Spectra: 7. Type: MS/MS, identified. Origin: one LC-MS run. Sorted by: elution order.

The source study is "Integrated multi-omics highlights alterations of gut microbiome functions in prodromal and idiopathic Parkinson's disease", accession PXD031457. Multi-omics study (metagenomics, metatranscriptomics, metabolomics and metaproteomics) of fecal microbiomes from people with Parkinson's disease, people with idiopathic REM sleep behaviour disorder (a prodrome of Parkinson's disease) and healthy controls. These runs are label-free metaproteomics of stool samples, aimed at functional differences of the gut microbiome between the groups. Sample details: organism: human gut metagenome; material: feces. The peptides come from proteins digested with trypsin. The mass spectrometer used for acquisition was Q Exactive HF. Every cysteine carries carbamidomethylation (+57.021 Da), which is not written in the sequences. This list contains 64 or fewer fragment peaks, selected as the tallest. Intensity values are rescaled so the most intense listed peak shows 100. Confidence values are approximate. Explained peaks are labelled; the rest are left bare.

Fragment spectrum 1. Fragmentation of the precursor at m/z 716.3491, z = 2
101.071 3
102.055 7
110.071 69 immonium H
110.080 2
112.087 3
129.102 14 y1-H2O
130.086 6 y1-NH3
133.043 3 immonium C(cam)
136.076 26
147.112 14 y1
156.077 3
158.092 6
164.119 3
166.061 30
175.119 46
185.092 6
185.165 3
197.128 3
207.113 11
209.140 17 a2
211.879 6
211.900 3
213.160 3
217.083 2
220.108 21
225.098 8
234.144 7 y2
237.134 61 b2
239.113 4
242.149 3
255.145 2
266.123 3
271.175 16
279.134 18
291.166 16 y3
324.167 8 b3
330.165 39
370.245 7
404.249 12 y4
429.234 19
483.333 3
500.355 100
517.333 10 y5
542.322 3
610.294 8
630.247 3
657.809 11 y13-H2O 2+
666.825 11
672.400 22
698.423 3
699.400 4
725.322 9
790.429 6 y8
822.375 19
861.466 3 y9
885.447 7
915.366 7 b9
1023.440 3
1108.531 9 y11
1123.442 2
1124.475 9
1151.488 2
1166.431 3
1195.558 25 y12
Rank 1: VHSSCATGDILGSK
Estimated confidence: 99%

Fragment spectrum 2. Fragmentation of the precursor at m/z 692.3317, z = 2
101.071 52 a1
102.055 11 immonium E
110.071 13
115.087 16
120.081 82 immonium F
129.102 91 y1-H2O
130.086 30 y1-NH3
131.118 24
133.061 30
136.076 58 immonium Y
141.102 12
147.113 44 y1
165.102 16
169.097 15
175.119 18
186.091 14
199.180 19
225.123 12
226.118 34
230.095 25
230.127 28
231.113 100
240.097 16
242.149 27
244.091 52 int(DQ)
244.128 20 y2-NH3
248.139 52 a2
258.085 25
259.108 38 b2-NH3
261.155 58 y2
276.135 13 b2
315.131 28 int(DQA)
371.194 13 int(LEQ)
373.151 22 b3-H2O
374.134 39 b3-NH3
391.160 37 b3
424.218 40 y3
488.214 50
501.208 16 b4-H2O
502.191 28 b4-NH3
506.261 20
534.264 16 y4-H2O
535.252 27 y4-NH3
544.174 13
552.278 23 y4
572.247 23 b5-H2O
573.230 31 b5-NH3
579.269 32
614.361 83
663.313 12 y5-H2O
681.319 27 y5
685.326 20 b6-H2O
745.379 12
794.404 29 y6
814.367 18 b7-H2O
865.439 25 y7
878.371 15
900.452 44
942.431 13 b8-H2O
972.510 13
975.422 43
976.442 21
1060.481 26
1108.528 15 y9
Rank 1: QFDQALEQYNK
Estimated confidence: 99%

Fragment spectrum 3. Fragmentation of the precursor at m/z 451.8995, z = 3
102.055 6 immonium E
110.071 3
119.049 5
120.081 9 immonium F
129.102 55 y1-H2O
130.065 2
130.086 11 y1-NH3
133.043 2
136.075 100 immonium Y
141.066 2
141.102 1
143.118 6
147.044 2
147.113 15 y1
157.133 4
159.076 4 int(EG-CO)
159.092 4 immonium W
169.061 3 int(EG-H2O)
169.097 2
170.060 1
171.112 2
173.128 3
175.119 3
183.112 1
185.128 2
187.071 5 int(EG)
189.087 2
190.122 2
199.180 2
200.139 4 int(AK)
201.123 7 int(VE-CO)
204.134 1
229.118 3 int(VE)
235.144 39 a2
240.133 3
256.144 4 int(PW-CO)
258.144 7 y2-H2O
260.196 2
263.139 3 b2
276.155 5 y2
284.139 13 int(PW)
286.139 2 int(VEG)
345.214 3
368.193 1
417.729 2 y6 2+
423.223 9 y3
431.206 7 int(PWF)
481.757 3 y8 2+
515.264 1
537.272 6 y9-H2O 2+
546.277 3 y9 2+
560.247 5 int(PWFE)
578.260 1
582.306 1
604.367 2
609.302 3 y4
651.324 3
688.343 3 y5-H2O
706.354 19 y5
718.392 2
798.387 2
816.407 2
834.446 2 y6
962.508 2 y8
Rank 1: YVEGAKPWFEK
Estimated confidence: 99%

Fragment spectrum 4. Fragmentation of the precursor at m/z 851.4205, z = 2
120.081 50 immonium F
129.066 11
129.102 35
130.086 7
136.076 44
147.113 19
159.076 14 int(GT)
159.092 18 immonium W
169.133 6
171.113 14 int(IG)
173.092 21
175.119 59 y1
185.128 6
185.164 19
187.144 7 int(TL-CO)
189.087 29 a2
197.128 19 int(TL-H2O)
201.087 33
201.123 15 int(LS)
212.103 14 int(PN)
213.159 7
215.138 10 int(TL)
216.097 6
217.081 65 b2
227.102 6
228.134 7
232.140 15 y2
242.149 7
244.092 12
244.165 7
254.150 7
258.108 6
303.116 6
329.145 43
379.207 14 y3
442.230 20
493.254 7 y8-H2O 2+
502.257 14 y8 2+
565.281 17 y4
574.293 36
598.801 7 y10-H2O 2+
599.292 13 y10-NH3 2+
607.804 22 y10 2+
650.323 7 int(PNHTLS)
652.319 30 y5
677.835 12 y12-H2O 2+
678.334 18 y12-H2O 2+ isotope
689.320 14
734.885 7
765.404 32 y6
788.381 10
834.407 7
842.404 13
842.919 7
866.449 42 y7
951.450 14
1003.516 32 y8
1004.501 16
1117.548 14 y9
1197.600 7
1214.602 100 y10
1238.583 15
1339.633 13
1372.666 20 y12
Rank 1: SEIGTPNHTLSWFGR
Estimated confidence: 99%

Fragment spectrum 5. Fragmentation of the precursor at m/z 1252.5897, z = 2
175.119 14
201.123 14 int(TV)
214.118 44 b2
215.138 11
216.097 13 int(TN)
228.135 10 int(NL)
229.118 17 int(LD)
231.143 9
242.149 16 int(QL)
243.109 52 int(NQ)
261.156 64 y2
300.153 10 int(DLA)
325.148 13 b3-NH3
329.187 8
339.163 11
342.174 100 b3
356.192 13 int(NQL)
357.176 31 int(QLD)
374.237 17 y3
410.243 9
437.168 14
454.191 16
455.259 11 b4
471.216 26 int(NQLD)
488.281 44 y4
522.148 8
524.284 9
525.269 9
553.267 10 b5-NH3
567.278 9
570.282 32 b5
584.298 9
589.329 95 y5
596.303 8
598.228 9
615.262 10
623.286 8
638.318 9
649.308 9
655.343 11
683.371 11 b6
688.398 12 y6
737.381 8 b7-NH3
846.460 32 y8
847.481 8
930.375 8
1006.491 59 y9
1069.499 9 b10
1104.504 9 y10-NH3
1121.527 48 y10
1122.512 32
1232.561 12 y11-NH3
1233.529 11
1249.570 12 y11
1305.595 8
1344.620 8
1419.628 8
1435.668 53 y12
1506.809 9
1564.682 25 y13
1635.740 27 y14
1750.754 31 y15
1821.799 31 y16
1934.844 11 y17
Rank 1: VNQLDLADAEWQDCGTVTNLNK
Estimated confidence: 99%

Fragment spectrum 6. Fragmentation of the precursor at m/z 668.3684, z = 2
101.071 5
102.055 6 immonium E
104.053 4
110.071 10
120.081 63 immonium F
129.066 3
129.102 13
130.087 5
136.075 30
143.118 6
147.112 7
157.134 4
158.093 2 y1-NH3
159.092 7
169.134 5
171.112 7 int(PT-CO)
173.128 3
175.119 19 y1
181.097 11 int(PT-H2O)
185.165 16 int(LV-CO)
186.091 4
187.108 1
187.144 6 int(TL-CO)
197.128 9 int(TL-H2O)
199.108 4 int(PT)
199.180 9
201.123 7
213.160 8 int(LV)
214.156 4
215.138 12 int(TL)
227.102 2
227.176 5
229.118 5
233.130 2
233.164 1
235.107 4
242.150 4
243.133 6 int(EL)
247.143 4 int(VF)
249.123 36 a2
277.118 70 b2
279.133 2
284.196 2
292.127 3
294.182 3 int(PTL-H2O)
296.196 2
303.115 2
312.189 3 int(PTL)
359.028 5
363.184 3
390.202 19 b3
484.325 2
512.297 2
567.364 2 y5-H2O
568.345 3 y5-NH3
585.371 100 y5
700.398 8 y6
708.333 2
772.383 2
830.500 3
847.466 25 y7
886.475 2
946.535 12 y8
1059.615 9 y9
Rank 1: FELVFDPTLVR
Estimated confidence: 99%

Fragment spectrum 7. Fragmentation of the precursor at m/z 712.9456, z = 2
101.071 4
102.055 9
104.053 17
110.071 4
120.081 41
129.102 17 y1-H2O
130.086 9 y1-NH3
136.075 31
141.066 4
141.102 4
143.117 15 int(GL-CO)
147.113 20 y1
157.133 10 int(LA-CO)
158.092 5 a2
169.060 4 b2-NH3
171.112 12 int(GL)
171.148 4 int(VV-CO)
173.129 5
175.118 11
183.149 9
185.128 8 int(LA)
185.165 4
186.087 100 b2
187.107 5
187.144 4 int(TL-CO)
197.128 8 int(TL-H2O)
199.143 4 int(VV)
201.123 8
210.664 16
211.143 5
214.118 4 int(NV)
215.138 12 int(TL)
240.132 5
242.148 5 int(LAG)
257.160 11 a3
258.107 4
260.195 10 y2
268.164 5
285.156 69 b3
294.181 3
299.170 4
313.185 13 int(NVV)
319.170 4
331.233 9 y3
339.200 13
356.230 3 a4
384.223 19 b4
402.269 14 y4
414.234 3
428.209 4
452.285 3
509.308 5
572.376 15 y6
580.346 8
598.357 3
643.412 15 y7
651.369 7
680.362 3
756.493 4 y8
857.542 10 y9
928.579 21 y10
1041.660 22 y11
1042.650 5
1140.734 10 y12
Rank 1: ANVVLATLAGLAALK
Estimated confidence: 99%